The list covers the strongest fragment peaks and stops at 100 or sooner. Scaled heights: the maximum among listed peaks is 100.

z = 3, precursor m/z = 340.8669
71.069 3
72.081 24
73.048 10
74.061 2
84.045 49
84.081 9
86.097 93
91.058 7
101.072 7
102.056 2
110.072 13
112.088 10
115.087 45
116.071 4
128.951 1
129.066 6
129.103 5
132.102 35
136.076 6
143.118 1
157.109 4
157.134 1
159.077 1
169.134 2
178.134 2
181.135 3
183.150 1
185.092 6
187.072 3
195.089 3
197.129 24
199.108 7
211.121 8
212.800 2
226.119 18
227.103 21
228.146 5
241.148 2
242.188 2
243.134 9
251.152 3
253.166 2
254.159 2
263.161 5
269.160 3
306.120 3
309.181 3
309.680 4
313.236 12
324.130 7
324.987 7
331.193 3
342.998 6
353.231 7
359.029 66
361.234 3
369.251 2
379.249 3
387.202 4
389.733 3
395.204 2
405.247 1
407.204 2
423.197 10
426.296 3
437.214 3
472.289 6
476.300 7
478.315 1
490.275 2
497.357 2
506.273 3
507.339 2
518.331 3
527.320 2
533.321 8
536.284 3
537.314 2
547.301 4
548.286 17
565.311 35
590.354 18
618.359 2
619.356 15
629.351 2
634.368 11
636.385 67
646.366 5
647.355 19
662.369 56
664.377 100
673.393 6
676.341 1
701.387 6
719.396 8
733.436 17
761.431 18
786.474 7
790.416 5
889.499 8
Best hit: KLHGEVPQI
ID confidence: secure, 99%
Modifications: none; Precursor error: +2.4 ppm; Explained intensity: 52%; Backbone bonds with an ion: 6 of 8; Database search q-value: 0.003; Protein match: RAB11-binding protein RELCH (RELCH, Q9P260); Residues: 774-782; Species: Homo sapiens; Stretches of unproven order: K1-L2, G4-E5
Ions assigned: 132.102 (y1), 242.188 (b2), 379.249 (b3), 565.311 (b5), 664.377 (b6), 761.431 (b7), 889.499 (b8), 243.134 (y2-17), 361.234 (b3-18), 547.301 (b5-18), 548.286 (b5-17), 646.366 (b6-18), 647.355 (b6-17), 537.314 (a5), 636.385 (a6), 733.436 (a7), 306.120 (int HGE-18), 324.130 (int HGE), 423.197 (int HGEV), 437.214 (int LHGE), 72.081 (immonium V), 84.045 (immonium E-18), 84.081 (immonium K-17), 86.097 (immonium L/I), 101.072 (immonium Q), 102.056 (immonium E), 110.072 (immonium H)

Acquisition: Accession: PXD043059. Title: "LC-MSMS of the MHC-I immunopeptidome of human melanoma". The sample was prepared from Homo sapiens. The sample: extract: MHC class I immunoprecipitated peptides. These peptides were analyzed without prior protease digestion. Acquisition was done on orbitrap.